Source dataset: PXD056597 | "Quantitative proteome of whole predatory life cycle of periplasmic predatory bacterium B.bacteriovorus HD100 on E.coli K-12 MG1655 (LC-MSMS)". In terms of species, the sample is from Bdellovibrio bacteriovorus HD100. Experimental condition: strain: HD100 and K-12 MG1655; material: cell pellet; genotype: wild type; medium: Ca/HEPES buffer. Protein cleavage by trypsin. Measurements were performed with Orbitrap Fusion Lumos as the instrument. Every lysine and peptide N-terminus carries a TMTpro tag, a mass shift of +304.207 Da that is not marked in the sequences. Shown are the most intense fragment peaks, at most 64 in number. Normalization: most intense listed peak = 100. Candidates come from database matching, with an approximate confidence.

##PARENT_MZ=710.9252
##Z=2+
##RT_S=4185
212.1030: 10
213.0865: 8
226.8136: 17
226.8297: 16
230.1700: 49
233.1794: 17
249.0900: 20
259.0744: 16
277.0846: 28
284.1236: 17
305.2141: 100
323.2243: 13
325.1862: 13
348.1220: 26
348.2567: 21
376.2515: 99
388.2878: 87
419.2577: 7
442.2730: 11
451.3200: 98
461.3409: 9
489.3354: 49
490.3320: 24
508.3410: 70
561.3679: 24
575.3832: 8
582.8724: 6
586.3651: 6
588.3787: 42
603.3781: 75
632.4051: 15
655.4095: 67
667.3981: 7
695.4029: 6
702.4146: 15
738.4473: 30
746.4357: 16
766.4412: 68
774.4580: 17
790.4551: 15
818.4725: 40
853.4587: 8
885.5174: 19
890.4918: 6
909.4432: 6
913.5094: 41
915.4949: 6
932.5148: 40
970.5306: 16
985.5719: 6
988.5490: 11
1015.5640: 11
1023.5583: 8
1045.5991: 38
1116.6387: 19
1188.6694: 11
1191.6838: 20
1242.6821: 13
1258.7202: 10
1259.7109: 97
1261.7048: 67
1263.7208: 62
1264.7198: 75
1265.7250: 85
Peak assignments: 451.3200: y1 +K, 508.3410: y2 +G, 655.4095: y3 +F, 818.4725: y4 +Y, 932.5148: y5 +N, 1045.5991: y6 +L, 376.2515: b1 +A, 489.3354: b2 +L, 603.3781: b3 +N, 766.4412: b4 +Y, 913.5094: b5 +F, 970.5306: b6 +G, 490.3320: y2-H2O, 915.4949: y5-NH3, 348.2567: a1, 461.3409: a2, 575.3832: a3, 738.4473: a4, 885.5174: a5, 702.4146: prec-NH3++, 305.2141: whole tag
Leading candidate: ALNYFGK
Confidence: very strong, 99%
Precursor error: -0.9 ppm
Share of listed intensity explained: 48%
Bonds covered: 6 of 6
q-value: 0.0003
Source protein: Putative siderophore biosynthesis protein IucC (iucC, Q6MMQ2)
Position in protein: 526-532
Protein's organism: Bdellovibrio bacteriovorus
Precursor neutral mass: 1419.836 Da